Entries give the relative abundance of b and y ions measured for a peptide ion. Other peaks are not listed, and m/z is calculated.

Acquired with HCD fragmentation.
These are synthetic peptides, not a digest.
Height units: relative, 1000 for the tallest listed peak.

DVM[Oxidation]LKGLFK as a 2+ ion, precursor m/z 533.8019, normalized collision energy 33
m/z 147.113; abundance 1000; label y1 / m/z 426.754; abundance 791; label y7++ / m/z 362.138; abundance 726; label b3 / m/z 705.466; abundance 647; label y6 / m/z 294.181; abundance 645; label y2 / m/z 852.501; abundance 611; label y7 /
m/z 215.103; abundance 562; label b2 / m/z 464.287; abundance 534; label y4 / m/z 592.382; abundance 493; label y5 / m/z 476.288; abundance 404; label y8++ / m/z 773.423; abundance 287; label b7 / m/z 660.339; abundance 167; label b6 /
m/z 475.222; abundance 119; label b4 / m/z 920.491; abundance 103; label b8 / m/z 407.265; abundance 86; label y3 / m/z 603.317; abundance 41; label b5

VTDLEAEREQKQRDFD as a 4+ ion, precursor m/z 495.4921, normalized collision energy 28
m/z 627.298; abundance 1000; label y15+++ / m/z 593.615; abundance 615; label y14+++ / m/z 775.863; abundance 403; label y12++ / m/z 711.342; abundance 246; label y11++ / m/z 201.123; abundance 209; label b2 / m/z 832.405; abundance 201; label y13++ /
m/z 555.273; abundance 184; label y13+++ / m/z 889.919; abundance 59; label y14++ / m/z 675.823; abundance 48; label y10++ / m/z 517.578; abundance 40; label y12+++ / m/z 611.302; abundance 34; label y9++ / m/z 468.730; abundance 24; label y7++ /
m/z 680.300; abundance 23; label y5 / m/z 474.564; abundance 19; label y11+++ / m/z 281.113; abundance 11; label y2 / m/z 808.395; abundance 9; label y6 / m/z 316.150; abundance 9; label b3 / m/z 134.045; abundance 9; label y1 /
m/z 586.283; abundance 8; label b10++ / m/z 404.701; abundance 6; label y6++ / m/z 566.952; abundance 6; label b14+++ / m/z 552.241; abundance 5; label y4

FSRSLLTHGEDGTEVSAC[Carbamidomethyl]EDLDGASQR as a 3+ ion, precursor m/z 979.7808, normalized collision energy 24
m/z 974.447; abundance 1000; label b18++ / m/z 765.863; abundance 777; label b14++ / m/z 815.397; abundance 622; label b15++ / m/z 1308.548; abundance 520; label y12 / m/z 518.268; abundance 345; label y5 / m/z 622.307; abundance 334; label b11++ /
m/z 858.913; abundance 333; label b16++ / m/z 1221.516; abundance 298; label y11 / m/z 1150.479; abundance 287; label y10 / m/z 894.432; abundance 203; label b17++ / m/z 1096.482; abundance 201; label b20++ / m/z 942.516; abundance 188; label b8 /
m/z 1210.537; abundance 177; label b22++ / m/z 990.449; abundance 167; label y9 / m/z 746.379; abundance 161; label y7 / m/z 633.295; abundance 148; label y6 / m/z 704.409; abundance 142; label b6 / m/z 701.341; abundance 135; label b13++ /
m/z 861.406; abundance 134; label y8 / m/z 805.457; abundance 132; label b7 / m/z 1117.467; abundance 132; label y21++ / m/z 1066.943; abundance 130; label y20++ / m/z 1407.617; abundance 122; label y13 / m/z 390.210; abundance 117; label y3 /
m/z 564.793; abundance 110; label b10++ / m/z 1153.024; abundance 101; label b21++ / m/z 1038.968; abundance 101; label b19++ / m/z 1274.566; abundance 100; label b24++ / m/z 175.119; abundance 99; label y1 / m/z 650.818; abundance 87; label b12++ /
m/z 500.272; abundance 67; label b9++ / m/z 1536.659; abundance 58; label y14 / m/z 471.761; abundance 40; label b8++ / m/z 1318.083; abundance 38; label b25++ / m/z 1128.580; abundance 38; label b10 / m/z 998.413; abundance 36; label y19++ /
m/z 1694.729; abundance 36; label y16 / m/z 461.247; abundance 35; label y4 / m/z 1243.607; abundance 35; label b11 / m/z 1395.633; abundance 34; label y26++ / m/z 1230.551; abundance 31; label y23++

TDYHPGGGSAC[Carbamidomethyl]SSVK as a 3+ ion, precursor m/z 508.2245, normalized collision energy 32
m/z 1006.462; abundance 1000; label y11 / m/z 711.309; abundance 686; label y14++ / m/z 503.735; abundance 541; label y11++ / m/z 580.276; abundance 444; label y5 / m/z 217.082; abundance 277; label b2 / m/z 653.796; abundance 268; label y13++ /
m/z 420.245; abundance 219; label y4 / m/z 572.264; abundance 215; label y12++ / m/z 651.313; abundance 215; label y6 / m/z 147.113; abundance 181; label y1 / m/z 909.409; abundance 180; label y10 / m/z 517.204; abundance 135; label b4 /
m/z 852.388; abundance 106; label y9 / m/z 290.642; abundance 81; label y5++ / m/z 872.353; abundance 77; label b9 / m/z 326.160; abundance 75; label y6++ / m/z 246.181; abundance 67; label y2 / m/z 785.321; abundance 66; label b8 /
m/z 333.213; abundance 58; label y3 / m/z 738.345; abundance 50; label y7 / m/z 795.367; abundance 47; label y8 / m/z 943.390; abundance 36; label b10 / m/z 472.199; abundance 23; label b10++ / m/z 369.676; abundance 21; label y7++ /
m/z 336.143; abundance 21; label b6++ / m/z 436.680; abundance 19; label b9++ / m/z 393.164; abundance 18; label b8++ / m/z 455.208; abundance 17; label y10++

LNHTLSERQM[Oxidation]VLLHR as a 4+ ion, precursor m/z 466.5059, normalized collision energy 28
m/z 425.262; abundance 1000; label y3 / m/z 613.801; abundance 646; label b10++ / m/z 540.283; abundance 545; label b9++ / m/z 663.335; abundance 424; label b11++ / m/z 642.846; abundance 414; label y10++ / m/z 538.346; abundance 412; label y4 /
m/z 545.963; abundance 383; label y13+++ / m/z 312.178; abundance 363; label y2 / m/z 409.536; abundance 300; label b10+++ / m/z 583.977; abundance 279; label y14+++ / m/z 175.119; abundance 227; label y1 / m/z 360.525; abundance 134; label b9+++ /
m/z 749.912; abundance 128; label y12++ / m/z 228.134; abundance 115; label b2 / m/z 699.388; abundance 97; label y11++ / m/z 365.193; abundance 86; label b3 / m/z 719.877; abundance 60; label b12++ / m/z 156.593; abundance 54; label y2++ /
m/z 579.325; abundance 53; label b5 / m/z 456.758; abundance 47; label y7++ / m/z 269.677; abundance 45; label y4++ / m/z 776.419; abundance 42; label b13++ / m/z 213.135; abundance 40; label y3++

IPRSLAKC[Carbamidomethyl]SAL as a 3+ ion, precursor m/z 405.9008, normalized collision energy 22
m/z 551.805; abundance 1000; label y10++ / m/z 542.800; abundance 371; label b10++ / m/z 132.102; abundance 195; label y1 / m/z 507.282; abundance 57; label b9++ / m/z 638.398; abundance 31; label b6 / m/z 503.279; abundance 19; label y9++ /
m/z 578.297; abundance 19; label y5 / m/z 567.361; abundance 17; label b5 / m/z 649.334; abundance 16; label y6 / m/z 463.766; abundance 12; label b8++ / m/z 211.144; abundance 12; label b2 / m/z 203.139; abundance 12; label y2 /
m/z 284.184; abundance 8; label b5++ / m/z 766.493; abundance 8; label b7 / m/z 454.277; abundance 8; label b4 / m/z 450.202; abundance 7; label y4 / m/z 367.245; abundance 5; label b3